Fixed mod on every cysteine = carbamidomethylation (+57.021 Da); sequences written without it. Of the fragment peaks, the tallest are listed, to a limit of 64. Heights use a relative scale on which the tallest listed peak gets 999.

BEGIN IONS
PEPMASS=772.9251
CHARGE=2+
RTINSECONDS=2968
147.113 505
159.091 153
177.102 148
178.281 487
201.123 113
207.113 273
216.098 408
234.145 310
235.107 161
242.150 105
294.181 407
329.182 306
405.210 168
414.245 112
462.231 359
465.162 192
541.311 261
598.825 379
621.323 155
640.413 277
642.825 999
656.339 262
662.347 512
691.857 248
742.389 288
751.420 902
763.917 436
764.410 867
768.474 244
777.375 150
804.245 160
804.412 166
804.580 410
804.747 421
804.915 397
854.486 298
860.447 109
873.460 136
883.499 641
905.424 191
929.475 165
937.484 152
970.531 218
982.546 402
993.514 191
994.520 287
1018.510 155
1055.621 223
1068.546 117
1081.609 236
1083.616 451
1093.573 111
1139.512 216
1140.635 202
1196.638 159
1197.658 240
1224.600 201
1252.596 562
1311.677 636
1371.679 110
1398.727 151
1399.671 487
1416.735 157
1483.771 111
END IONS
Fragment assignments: 147.113: y1; 234.145: y2; 405.210: y4; 462.231: y5; 662.347: y7; 777.375: y8; 905.424: y9; 1018.510: y10; 414.245: b3; 640.413: b5; 768.474: b6; 883.499: b7; 970.531: b8; 1083.616: b9; 1140.635: b10; 1197.658: b11; 1398.727: b13; 1055.621: a9; 763.917: precursor-H2O++; 764.410: precursor-NH3++
First choice: (+43.01)-LTRLLQDSLGGNSK
Posterior probability: 0.70
Runners-up: another sequence or form (0.30)

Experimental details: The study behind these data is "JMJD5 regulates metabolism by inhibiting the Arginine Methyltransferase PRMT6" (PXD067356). The study covers Homo sapiens and Mus musculus. Experimental condition: genotype: JMJD5 catalytically dead mutant. Protease for the digest: trypsin. Instrument: Orbitrap Fusion Lumos, HCD.